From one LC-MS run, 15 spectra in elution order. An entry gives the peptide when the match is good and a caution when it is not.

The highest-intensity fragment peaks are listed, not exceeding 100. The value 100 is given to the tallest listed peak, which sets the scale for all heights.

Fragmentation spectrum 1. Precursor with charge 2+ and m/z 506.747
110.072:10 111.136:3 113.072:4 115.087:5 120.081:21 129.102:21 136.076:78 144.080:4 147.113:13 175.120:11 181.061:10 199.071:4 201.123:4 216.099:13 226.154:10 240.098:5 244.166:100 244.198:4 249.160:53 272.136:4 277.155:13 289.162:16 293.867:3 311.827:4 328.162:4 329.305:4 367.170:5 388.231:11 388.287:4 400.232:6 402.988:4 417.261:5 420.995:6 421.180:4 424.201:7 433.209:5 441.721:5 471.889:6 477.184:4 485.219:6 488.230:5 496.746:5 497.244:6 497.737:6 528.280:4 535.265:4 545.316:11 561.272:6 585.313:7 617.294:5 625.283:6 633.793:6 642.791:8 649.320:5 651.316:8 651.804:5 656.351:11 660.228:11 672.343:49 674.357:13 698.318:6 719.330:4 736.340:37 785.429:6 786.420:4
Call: YLSNM(ox)VGGR
Confidence in the match: 99%
Calculated monoisotopic mass: 1011.4808 Da | Intensity explained: 41% | Bonds covered: 6 of 8 | Protein: Bleomycin hydrolase (BLMH, Q13867) | Protein's organism: Homo sapiens | Neutral mass: 1011.479 Da | Specificity: one end was not made by the enzyme
Labelled peaks: {"y1": 175.120, "y3": 289.162, "y4": 388.231, "y5": 535.265, "y6": 649.320, "y7": 736.340, "b2": 277.155, "y3-NH3": 272.136, "y6-CH4SO": 585.313, "y7-CH4SO": 672.343, "y8-CH4SO": 785.429, "a2": 249.160, "parent-H2O++": 497.737, "immonium Y": 136.076}

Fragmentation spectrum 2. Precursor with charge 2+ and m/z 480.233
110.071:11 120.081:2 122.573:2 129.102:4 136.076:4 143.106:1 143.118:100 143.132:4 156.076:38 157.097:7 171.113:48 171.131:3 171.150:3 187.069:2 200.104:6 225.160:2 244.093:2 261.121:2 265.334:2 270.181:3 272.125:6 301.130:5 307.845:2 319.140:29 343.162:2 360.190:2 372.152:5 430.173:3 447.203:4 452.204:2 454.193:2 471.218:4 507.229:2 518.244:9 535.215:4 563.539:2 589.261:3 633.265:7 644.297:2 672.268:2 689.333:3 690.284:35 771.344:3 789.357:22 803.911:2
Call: AVVGDAQYH
Confidence in the match: 99%
Calculated monoisotopic mass: 958.4508 Da | Intensity explained: 89% | Bonds covered: 7 of 8 | Protein: Galectin-7 (LGALS7, P47929) | Protein's organism: Homo sapiens | Neutral mass: 958.451 Da | Specificity: one end was not made by the enzyme
Labelled peaks: {"y1": 156.076, "y2": 319.140, "y3": 447.203, "y4": 518.244, "y5": 633.265, "y6": 690.284, "y7": 789.357, "b2": 171.113, "b3": 270.181, "y2-H2O": 301.130, "y3-NH3": 430.173, "y6-H2O": 672.268, "y7-H2O": 771.344, "a2": 143.118, "parent-H2O++": 471.218, "internal VG-CO": 129.102, "internal VG": 157.097, "internal DA": 187.069, "internal AQ": 200.104, "internal GDA": 244.093, "internal VGD": 272.125, "internal VGDA": 343.162, "internal GDAQ": 372.152, "immonium H": 110.071, "immonium Y": 136.076}

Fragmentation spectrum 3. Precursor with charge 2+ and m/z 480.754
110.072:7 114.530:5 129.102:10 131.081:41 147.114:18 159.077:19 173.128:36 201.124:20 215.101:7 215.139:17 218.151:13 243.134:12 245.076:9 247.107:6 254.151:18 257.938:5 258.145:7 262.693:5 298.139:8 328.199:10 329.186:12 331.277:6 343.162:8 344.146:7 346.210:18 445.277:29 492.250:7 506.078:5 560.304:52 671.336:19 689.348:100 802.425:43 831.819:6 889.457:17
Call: ASLEDVQAK
Confidence in the match: 99%
Calculated monoisotopic mass: 959.4924 Da | Intensity explained: 82% | Bonds covered: 8 of 8 | Protein: Serpin B3 (SERPINB3, P29508) | Protein's organism: Homo sapiens | Neutral mass: 959.493 Da | Specificity: one end was not made by the enzyme
Labelled peaks: {"y1": 147.114, "y2": 218.151, "y3": 346.210, "y4": 445.277, "y5": 560.304, "y6": 689.348, "y7": 802.425, "y8": 889.457, "b2": 159.077, "y1-H2O": 129.102, "y2-NH3": 201.124, "y3-H2O": 328.199, "y3-NH3": 329.186, "y6-H2O": 671.336, "b3-H2O": 254.151, "a2": 131.081, "internal LE-CO": 215.139, "internal LE": 243.134, "internal ED": 245.076, "internal DVQ": 343.162, "internal EDV": 344.146}

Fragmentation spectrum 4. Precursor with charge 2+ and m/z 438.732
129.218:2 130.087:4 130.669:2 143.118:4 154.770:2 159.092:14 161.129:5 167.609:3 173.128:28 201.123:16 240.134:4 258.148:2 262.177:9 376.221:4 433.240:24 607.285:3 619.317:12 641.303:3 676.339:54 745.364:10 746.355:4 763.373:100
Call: LSGE(-h2o)LYGR
Confidence in the match: 35%
Also possible: something else (confidence 65%)
Neutral mass: 875.449 Da
Labelled peaks: {"y5": 619.317, "y6": 676.339, "y7": 763.373, "b2": 201.123, "b3": 258.148, "y7-H2O": 745.364, "y7-NH3": 746.355, "b3-H2O": 240.134, "a2": 173.128}

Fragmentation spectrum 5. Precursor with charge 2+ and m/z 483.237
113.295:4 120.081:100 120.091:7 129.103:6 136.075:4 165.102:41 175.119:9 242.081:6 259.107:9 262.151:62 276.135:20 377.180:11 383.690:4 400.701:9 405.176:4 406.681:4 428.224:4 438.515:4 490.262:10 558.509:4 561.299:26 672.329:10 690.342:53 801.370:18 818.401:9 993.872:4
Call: FQQ(deam)AIDSR
Confidence in the match: 99%
Calculated monoisotopic mass: 964.4614 Da | Intensity explained: 79% | Bonds covered: 7 of 7 | Protein: Caspase-14 (CASP14, P31944) | Protein's organism: Homo sapiens | Neutral mass: 964.459 Da
Labelled peaks: {"y1": 175.119, "y2": 262.151, "y3": 377.180, "y4": 490.262, "y5": 561.299, "y6": 690.342, "y7": 818.401, "b2": 276.135, "b3": 405.176, "y6-H2O": 672.329, "y7-NH3": 801.370, "y7-H2O++": 400.701, "b2-NH3": 259.107, "immonium F": 120.081}

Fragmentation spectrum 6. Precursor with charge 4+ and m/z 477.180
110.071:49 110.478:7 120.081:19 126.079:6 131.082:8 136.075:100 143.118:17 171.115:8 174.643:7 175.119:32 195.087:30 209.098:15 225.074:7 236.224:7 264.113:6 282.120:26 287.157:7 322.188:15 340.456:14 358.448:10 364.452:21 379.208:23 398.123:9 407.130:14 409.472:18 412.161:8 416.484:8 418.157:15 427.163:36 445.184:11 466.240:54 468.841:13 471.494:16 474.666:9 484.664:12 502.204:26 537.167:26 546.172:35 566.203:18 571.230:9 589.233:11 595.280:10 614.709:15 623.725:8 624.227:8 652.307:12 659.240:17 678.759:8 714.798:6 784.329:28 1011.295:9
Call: HGSYGSADYDYGESGFR with a calcium ion in place of two protons (+37.947 Da); the site is not settled
Confidence in the match: 90%
Protein: Filaggrin (FLG, P20930) | Protein's organism: Homo sapiens | Neutral mass: 1904.691 Da
Labelled peaks: {"y1": 175.119, "y2": 322.188, "y3": 379.208, "y4": 466.240, "y5": 595.280, "y6": 652.307, "y9++": 566.203, "y10++": 623.725, "y11++": 659.240, "b2": 195.087, "b3": 282.120, "b4": 445.184, "b5": 502.204, "b6": 589.233, "b10++": 546.172, "y10-H2O++": 614.709, "b3-H2O": 264.113, "b6-H2O": 571.230, "b10-H2O++": 537.167, "immonium H": 110.071, "immonium F": 120.081, "immonium Y": 136.075, "y10++ M+1": 624.227}

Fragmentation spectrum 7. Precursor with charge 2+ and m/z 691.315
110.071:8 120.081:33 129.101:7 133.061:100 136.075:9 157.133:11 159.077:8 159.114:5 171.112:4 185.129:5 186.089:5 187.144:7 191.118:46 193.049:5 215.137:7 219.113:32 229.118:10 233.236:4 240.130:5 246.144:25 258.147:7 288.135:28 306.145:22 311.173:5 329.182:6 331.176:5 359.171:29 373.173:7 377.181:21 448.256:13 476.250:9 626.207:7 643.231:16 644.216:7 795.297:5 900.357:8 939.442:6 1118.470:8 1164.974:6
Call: AFSAVDTDGNGTIN
Confidence in the match: 90%
Calculated monoisotopic mass: 1380.6157 Da | Intensity explained: 77% | Bonds covered: 6 of 13 | Protein: Calmodulin-like protein 5 (CALML5, Q9NZT1) | Protein's organism: Homo sapiens | Neutral mass: 1380.615 Da | Specificity: one end was not made by the enzyme
Labelled peaks: {"y1": 133.061, "y2": 246.144, "b2": 219.113, "b3": 306.145, "b4": 377.181, "b5": 476.250, "y2-NH3": 229.118, "y3-H2O": 329.182, "b3-H2O": 288.135, "b4-H2O": 359.171, "b12-H2O": 1118.470, "a2": 191.118, "a5": 448.256, "internal SA": 159.077, "internal AV": 171.112, "internal TI-CO": 187.144, "internal TI": 215.137, "internal SAV": 258.147, "internal SAVD": 373.173, "immonium F": 120.081}

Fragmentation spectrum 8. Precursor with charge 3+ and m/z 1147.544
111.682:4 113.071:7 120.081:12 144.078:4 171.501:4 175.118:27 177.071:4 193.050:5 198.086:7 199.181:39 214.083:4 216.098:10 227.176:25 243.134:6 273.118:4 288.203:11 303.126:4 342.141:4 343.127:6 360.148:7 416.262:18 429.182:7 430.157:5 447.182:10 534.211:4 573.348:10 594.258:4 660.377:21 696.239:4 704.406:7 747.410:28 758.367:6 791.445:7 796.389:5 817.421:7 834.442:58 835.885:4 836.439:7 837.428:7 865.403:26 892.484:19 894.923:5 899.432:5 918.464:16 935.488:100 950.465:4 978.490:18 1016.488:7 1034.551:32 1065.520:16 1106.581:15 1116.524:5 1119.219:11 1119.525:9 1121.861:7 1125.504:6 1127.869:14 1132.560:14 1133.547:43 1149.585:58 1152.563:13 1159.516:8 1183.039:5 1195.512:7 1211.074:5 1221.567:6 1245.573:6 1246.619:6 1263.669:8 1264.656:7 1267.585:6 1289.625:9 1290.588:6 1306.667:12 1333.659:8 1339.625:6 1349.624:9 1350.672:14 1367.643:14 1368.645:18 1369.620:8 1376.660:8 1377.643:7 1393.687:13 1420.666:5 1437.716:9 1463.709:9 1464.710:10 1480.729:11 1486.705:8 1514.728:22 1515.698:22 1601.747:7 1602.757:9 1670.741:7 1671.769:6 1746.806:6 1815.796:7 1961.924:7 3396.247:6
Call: LLEGEDAHLSSSQFSSGSQSSRDVTSSSRQ(deam)IR selected as M+1
Confidence in the match: 90%
Calculated monoisotopic mass: 3438.6247 Da | Intensity explained: 55% | Bonds covered: 17 of 31 | Protein: Keratin, type I cytoskeletal 14 (KRT14, P02533) | Protein's organism: Homo sapiens | Neutral mass: 3439.610 Da (M+1 peak)
Labelled peaks: {"y1": 175.118, "y2": 288.203, "y4": 573.348, "y5": 660.377, "y6": 747.410, "y7": 834.442, "y8": 935.488, "y9": 1034.551, "y10": 1149.585, "b2": 227.176, "b8": 865.403, "b9": 978.490, "b10": 1065.520, "b11": 1152.563, "b13": 1367.643, "b14": 1514.728, "b15": 1601.747, "y7-NH3": 817.421, "y8-NH3": 918.464, "y10-NH3": 1132.560, "b12-H2O": 1221.567, "b13-H2O": 1349.624, "b16-NH3": 1671.769, "b16-H2O++": 835.885, "b18-NH3": 1815.796, "a2": 199.181, "internal SQ-H2O": 198.086, "internal SQ": 216.098, "internal LE": 243.134, "internal GSQ": 273.118, "internal SGSQ": 360.148, "immonium F": 120.081, "b13 M+1": 1368.645, "b15 M+1": 1602.757}

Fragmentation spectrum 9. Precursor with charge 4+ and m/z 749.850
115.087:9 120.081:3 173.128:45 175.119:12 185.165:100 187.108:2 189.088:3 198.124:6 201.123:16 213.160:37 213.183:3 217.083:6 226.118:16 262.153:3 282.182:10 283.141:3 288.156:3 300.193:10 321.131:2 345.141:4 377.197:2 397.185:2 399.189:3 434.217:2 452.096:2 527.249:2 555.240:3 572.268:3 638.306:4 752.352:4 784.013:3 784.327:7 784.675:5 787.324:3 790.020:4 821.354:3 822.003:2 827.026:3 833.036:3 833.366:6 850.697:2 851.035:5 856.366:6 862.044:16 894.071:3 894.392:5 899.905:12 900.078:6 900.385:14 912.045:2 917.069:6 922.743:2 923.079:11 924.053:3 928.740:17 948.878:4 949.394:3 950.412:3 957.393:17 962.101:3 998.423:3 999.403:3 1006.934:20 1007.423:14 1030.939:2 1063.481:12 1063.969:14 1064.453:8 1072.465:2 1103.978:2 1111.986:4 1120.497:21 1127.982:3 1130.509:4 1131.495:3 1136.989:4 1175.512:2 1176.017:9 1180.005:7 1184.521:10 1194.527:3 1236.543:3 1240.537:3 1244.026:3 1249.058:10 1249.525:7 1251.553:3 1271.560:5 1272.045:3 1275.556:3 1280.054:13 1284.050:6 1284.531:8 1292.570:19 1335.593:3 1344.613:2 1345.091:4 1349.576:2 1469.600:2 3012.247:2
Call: LVSLSEQNLVDCSRP(ox)QGNQGCNGGFMAR
Confidence in the match: 90%
Calculated monoisotopic mass: 2995.3699 Da | Intensity explained: 59% | Bonds covered: 13 of 27 | Protein: Cathepsin L2 (CTSV, O60911) | Protein's organism: Homo sapiens | Neutral mass: 2995.371 Da
Labelled peaks: {"y1": 175.119, "y3": 377.197, "y6": 638.306, "y7": 752.352, "y18++": 957.393, "y19++": 1006.934, "y20++": 1063.481, "y21++": 1120.497, "y22++": 1184.521, "y22+++": 790.020, "y23++": 1249.058, "y23+++": 833.036, "y24++": 1292.570, "y24+++": 862.044, "y26+++": 928.740, "b2": 213.160, "b3": 300.193, "y18-NH3++": 948.878, "y19-NH3++": 998.423, "y21-NH3++": 1111.986, "y22-H2O++": 1175.512, "y22-NH3++": 1176.017, "y23-NH3++": 1240.537, "y24-NH3++": 1284.050, "b3-H2O": 282.182, "a2": 185.165, "internal SL-CO": 173.128, "internal VS": 187.108, "internal SE-CO": 189.088, "internal SL": 201.123, "internal SE": 217.083, "internal SLS": 288.156, "internal SEQ": 345.141, "immonium F": 120.081, "y23+++ M+1": 833.366}

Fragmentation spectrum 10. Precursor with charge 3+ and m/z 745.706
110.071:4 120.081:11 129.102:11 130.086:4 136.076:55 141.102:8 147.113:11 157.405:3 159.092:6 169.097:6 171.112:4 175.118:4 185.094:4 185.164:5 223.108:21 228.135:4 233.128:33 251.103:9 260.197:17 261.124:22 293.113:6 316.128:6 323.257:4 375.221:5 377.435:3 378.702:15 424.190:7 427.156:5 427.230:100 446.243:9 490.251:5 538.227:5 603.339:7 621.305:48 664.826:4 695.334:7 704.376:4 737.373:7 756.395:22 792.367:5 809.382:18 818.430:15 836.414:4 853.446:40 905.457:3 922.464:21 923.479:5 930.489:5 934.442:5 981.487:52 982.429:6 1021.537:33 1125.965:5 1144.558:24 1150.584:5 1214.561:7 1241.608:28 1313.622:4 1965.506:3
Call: SPNPEGINIYEPAPPTGPTQR
Confidence in the match: 90%
Calculated monoisotopic mass: 2234.0968 Da | Intensity explained: 49% | Bonds covered: 9 of 20 | Protein: F-box only protein 50 (NCCRP1, Q6ZVX7) | Protein's organism: Homo sapiens | Neutral mass: 2234.096 Da
Labelled peaks: {"y1": 175.118, "y7": 756.395, "y7++": 378.702, "y8": 853.446, "y8++": 427.230, "y10": 1021.537, "y11": 1150.584, "y12": 1313.622, "b2": 185.094, "b7": 695.334, "b8": 809.382, "b9": 922.464, "b11": 1214.561, "y8-NH3": 836.414, "y15-H2O++": 818.430, "b8-NH3": 792.367, "internal PA-CO": 141.102, "internal PA": 169.097, "internal GI": 171.112, "internal IN": 228.135, "internal YE": 293.113, "immonium Y": 136.076}

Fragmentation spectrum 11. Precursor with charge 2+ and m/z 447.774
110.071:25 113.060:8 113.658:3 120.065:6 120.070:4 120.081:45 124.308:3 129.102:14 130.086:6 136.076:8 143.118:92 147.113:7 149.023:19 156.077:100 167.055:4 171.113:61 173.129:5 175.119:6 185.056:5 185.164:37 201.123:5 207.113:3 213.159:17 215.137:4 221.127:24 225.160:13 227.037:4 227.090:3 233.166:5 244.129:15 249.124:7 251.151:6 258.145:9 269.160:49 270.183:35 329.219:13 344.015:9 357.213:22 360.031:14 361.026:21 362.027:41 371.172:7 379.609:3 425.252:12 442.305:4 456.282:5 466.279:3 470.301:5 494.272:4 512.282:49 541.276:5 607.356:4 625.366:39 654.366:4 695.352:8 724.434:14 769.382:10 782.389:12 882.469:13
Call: GLVLSGVLH
Confidence in the match: 99%
Calculated monoisotopic mass: 893.5335 Da | Intensity explained: 62% | Bonds covered: 6 of 8 | Protein: Serpin B3 (SERPINB3, P29508) | Protein's organism: Homo sapiens | Neutral mass: 893.533 Da | Specificity: one end was not made by the enzyme
Labelled peaks: {"y1": 156.077, "y2": 269.160, "y4": 425.252, "y5": 512.282, "y6": 625.366, "y7": 724.434, "b2": 171.113, "b3": 270.183, "b5": 470.301, "y2-H2O": 251.151, "y5-H2O": 494.272, "y6-H2O": 607.356, "a2": 143.118, "a5": 442.305, "internal LS-CO": 173.129, "internal LV-CO": 185.164, "internal LS": 201.123, "internal LV": 213.159, "internal SGV": 244.129, "internal LSG": 258.145, "internal VLSG": 357.213, "immonium H": 110.071}

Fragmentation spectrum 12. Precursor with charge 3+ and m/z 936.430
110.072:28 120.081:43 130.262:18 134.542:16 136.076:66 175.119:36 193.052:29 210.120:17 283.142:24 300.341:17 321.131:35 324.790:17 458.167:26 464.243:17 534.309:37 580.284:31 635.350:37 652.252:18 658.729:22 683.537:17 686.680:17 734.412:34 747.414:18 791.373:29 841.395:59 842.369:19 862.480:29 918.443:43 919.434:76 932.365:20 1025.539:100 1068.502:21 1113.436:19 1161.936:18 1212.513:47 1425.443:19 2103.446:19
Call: QATAHC(cam)PN(-nh3)SYVNNNDIYQVTPVYR
Confidence in the match: 20%
Also possible: Q(-nh3)ATAHC(cam)PNSYVNNNDIYQVTPVYR (confidence 15%); something else (confidence 65%)
Positional isomers that this scan does not fully resolve.
Neutral mass: 2806.268 Da
Labelled peaks (first sequence): {"y1": 175.119, "y4": 534.309, "y5": 635.350, "y6": 734.412, "y7": 862.480, "y8": 1025.539, "b10": 1113.436, "b11": 1212.513, "b3-H2O": 283.142, "b6-NH3": 652.252, "b9-H2O": 932.365, "immonium H": 110.072, "immonium Y": 136.076}

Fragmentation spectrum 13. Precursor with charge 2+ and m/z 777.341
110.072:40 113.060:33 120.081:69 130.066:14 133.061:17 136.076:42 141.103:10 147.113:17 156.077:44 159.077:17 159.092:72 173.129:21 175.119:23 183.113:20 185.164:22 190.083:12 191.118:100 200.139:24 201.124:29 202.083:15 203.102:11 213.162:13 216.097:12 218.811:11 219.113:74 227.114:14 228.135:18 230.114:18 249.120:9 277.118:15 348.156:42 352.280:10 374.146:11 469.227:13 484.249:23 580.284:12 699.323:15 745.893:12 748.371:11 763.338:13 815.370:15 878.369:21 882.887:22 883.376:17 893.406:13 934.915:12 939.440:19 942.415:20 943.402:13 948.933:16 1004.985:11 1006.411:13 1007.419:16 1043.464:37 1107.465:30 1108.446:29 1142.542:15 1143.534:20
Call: AFEVTQDFM(ox)MYR
Confidence in the match: 90%
Also possible: AFEVTQDFMM(ox)YR (confidence 10%)
Positional isomers that this scan does not fully resolve.
Calculated monoisotopic mass: 1552.6690 Da | Intensity explained: 37% | Bonds covered: 8 of 11 | Protein: Pro-cathepsin H (CTSH, P09668) | Protein's organism: Homo sapiens | Neutral mass: 1552.667 Da | Specificity: one end was not made by the enzyme
Labelled peaks (first sequence): {"y1": 175.119, "y3": 469.227, "y5": 763.338, "y6": 878.369, "y7": 1006.411, "y8": 1107.465, "b2": 219.113, "b3": 348.156, "y7-CH4SO": 942.415, "y8-CH4SO": 1043.464, "a2": 191.118, "immonium F": 120.081, "immonium Y": 136.076}

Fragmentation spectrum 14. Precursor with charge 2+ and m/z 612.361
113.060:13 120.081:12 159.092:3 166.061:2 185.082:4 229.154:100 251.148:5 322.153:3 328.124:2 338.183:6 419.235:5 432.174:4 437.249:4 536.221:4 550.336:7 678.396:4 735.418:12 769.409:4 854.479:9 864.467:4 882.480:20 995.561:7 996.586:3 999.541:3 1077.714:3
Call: IHSVLQGFIPL
Confidence in the match: 99%
Calculated monoisotopic mass: 1222.7074 Da | Intensity explained: 76% | Bonds covered: 8 of 10 | Protein: Transmembrane protein 40 (TMEM40, Q8WWA1) | Protein's organism: Homo sapiens | Neutral mass: 1222.707 Da | Specificity: one end was not made by the enzyme
Labelled peaks: {"y2": 229.154, "b2": 251.148, "b3": 338.183, "b4": 437.249, "b5": 550.336, "b6": 678.396, "b7": 735.418, "b8": 882.480, "b9": 995.561, "b4-H2O": 419.235, "b8-H2O": 864.467, "immonium F": 120.081}

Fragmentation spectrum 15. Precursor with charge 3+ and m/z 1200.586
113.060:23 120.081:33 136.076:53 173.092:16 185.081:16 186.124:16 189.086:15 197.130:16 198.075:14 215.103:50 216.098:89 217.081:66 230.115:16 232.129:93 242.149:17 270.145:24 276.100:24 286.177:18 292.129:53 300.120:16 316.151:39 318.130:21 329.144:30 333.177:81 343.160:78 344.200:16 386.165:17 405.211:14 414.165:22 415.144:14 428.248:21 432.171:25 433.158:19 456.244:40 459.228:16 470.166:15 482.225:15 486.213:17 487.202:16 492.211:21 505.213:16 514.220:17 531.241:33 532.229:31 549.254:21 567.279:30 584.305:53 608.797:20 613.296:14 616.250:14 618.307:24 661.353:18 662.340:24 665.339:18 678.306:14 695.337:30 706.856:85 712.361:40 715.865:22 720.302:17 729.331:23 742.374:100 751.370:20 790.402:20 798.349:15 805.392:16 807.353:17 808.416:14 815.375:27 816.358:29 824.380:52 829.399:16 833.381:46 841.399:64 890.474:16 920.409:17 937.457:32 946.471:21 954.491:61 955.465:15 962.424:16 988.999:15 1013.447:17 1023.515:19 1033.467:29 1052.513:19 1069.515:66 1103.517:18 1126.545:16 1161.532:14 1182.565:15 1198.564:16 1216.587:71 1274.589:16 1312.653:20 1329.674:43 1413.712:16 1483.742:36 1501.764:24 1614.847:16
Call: LDNLQQEIDFLTALYQAELSQM(ox)QTQISETNV
Confidence in the match: 99%
Calculated monoisotopic mass: 3598.7349 Da | Intensity explained: 60% | Bonds covered: 16 of 30 | Protein: Keratin, type II cytoskeletal 1 (KRT1, P04264) | Protein's organism: Homo sapiens | Neutral mass: 3598.736 Da | Specificity: one end was not made by the enzyme
Labelled peaks: {"y2": 232.129, "y3": 333.177, "y5": 549.254, "y6": 662.340, "y7": 790.402, "b3": 343.160, "b4": 456.244, "b5": 584.305, "b6": 712.361, "b7": 841.399, "b8": 954.491, "b9": 1069.515, "b10": 1216.587, "b11": 1329.674, "b13": 1501.764, "b14": 1614.847, "y2-NH3": 215.103, "y3-NH3": 316.151, "y5-H2O": 531.241, "y5-NH3": 532.229, "b5-NH3": 567.279, "b6-NH3": 695.337, "b7-NH3": 824.380, "b8-NH3": 937.457, "b10-H2O": 1198.564, "b11-NH3": 1312.653, "b12-NH3": 1413.712, "b13-H2O": 1483.742, "internal TA": 173.092, "internal SE-CO": 189.086, "internal SQ": 216.098, "internal SE": 217.081, "internal QT": 230.115, "internal LQ": 242.149, "internal QM(ox)": 276.100, "internal LTA": 286.177, "internal YQ": 292.129, "internal SET-H2O": 300.120, "internal SET": 318.130, "internal QAE": 329.144, "internal QQE": 386.165, "internal LYQ": 405.211, "internal SETN": 432.171, "internal YQAE": 492.211, "immonium F": 120.081, "immonium Y": 136.076}

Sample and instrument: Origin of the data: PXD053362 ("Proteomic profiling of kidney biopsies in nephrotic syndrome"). The material is from Homo sapiens. Kidney biopsies from children and adults with idiopathic nephrotic syndrome, classified as minimal change disease or focal segmental glomerulosclerosis across three age groups, were laser-microdissected into glomeruli and tubulointerstitium and analysed by label-free proteomics. The aim was to find proteomic patterns related to histological pattern and age. Digest: trypsin. Acquisition details: instrument Orbitrap Exploris 480, fragmentation HCD.